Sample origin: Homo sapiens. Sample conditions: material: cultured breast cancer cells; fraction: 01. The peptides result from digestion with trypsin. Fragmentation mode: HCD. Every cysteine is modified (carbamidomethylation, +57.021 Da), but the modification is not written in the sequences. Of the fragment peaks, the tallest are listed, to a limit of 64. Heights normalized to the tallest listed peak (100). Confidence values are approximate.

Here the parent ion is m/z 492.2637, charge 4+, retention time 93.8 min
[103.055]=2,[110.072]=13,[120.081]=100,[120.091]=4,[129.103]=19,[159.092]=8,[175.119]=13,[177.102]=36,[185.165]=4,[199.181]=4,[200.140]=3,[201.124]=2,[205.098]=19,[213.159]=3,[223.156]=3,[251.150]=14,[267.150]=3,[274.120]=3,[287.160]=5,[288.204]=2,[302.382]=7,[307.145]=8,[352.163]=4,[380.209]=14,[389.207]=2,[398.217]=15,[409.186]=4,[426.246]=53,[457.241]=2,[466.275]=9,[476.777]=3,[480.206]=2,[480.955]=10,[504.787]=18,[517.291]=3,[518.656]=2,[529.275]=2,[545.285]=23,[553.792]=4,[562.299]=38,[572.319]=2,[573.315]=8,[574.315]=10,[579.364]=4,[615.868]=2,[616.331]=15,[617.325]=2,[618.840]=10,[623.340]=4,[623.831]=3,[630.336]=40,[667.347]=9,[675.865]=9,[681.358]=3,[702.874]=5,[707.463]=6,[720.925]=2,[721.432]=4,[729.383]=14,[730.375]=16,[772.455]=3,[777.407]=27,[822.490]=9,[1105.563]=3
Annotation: 120.081 imm(F); 562.299 y8++; 545.285 b4; 504.787 y7++; 730.375 b6; 398.217 b3; 616.331 b5; 251.150 b2; 380.209 b3-H2O; 110.072 imm(H); 175.119 y1; 618.840 y9++; 667.347 y10-NH3++; 675.865 y10++; 822.490 y6; 466.275 y3; 159.092 imm(W); 707.463 y5; 702.874 y11-NH3++; 553.792 y8-NH3++; 579.364 y4; 517.291 a4; 223.156 a2; 1105.563 y8-H2O
Putative peptide: HLFFANIDWDKLYKR - 0.99
PTMs: none; Formula: C95H136N24O22; Precursor error: -0.2 ppm; Share of listed intensity explained: 52%; Source protein: Ribosomal protein S6 kinase alpha-6 (RPS6KA6, Q9UK32); Protein's organism: Homo sapiens